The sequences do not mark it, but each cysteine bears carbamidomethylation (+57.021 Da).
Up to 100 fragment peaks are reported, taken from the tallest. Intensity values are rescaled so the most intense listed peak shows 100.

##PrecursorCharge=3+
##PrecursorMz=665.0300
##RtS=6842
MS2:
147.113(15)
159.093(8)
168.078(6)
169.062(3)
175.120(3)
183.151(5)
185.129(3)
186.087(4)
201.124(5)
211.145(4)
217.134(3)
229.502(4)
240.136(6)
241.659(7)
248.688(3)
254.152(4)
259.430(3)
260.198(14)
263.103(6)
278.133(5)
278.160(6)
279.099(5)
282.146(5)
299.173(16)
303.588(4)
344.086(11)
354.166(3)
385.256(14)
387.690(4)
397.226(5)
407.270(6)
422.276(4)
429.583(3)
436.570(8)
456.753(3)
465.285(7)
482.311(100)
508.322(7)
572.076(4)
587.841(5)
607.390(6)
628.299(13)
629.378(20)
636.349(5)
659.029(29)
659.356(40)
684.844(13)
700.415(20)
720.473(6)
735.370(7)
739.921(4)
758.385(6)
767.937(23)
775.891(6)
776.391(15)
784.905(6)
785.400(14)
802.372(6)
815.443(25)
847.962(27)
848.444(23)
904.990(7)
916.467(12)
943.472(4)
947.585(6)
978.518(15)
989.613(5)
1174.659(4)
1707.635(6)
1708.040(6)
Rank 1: QGLCGFRPVEEIVTFLK
Confidence: near certain
Not ruled out: nothing close
Modified residues: only the fixed ones
Chemical formula: C91H145N23O25S
Theoretical neutral mass: 1992.0503 Da
Error: +9.0 ppm
Matched intensity: 39%
Bonds covered: 11 of 16
Species: Homo sapiens
Precursor neutral mass: 1992.068 Da
Fragment matches:
y1 147.113
b2-H2O 168.078
b2-NH3 169.062
b2 186.087
y2 260.198
b3-NH3 282.146
b3 299.173
y3 407.270
y4 508.322
y10²⁺ 587.841
y5 607.390
b11-H2O²⁺ 628.299
parent-H2O³⁺ 659.029
parent-NH3³⁺ 659.356
b12-H2O²⁺ 684.844
y6 720.473
y13²⁺ 767.937
b14-H2O²⁺ 784.905
b14-NH3²⁺ 785.400
b7-NH3 802.372
y14²⁺ 847.962
b8 916.467
y10 1174.659

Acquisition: The sample was obtained from Homo sapiens. The sample: material: cultured cells; fraction: HILIC fraction 07. Spectra were acquired by HCD fragmentation.